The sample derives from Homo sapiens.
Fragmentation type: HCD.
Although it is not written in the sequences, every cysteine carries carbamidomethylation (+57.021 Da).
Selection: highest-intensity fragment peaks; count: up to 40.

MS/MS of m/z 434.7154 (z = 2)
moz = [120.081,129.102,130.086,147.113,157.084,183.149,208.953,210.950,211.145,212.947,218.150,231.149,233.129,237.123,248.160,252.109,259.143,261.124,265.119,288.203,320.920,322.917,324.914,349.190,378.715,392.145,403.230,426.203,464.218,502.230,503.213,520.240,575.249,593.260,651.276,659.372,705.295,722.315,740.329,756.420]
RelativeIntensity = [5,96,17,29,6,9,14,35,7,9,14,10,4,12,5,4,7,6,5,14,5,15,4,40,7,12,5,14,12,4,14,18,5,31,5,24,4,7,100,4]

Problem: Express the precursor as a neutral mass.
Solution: 867.416 Da; that is (m/z − 1.00728) times 2.

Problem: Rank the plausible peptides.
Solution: KFEDMAK 0.99

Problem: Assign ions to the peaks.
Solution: 740.329 (y6), 129.102 (y1-H2O), 349.190 (y3), 593.260 (y5), 147.113 (y1), 520.240 (b4), 130.086 (y1-NH3), 426.203 (parent-NH3++), 503.213 (b4-NH3), 218.150 (y2), 392.145 (internal FED), 464.218 (y4), 722.315 (b6), 259.143 (b2-NH3), 120.081 (immonium F), 575.249 (y5-H2O), 651.276 (b5), 705.295 (b6-NH3), 502.230 (b4-H2O), 252.109 (b4-NH3++)

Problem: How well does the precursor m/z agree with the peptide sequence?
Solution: Theoretical m/z 434.7153; mass error +0.2 ppm.

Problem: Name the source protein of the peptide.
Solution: High mobility group protein B1 (HMGB1, P09429), residues 59 to 65 (other genes whose proteins hold it: 3).

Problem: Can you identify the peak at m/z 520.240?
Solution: m/z 520.240 is due to b4, that is, the first 4 residues (KFED), charge 1+.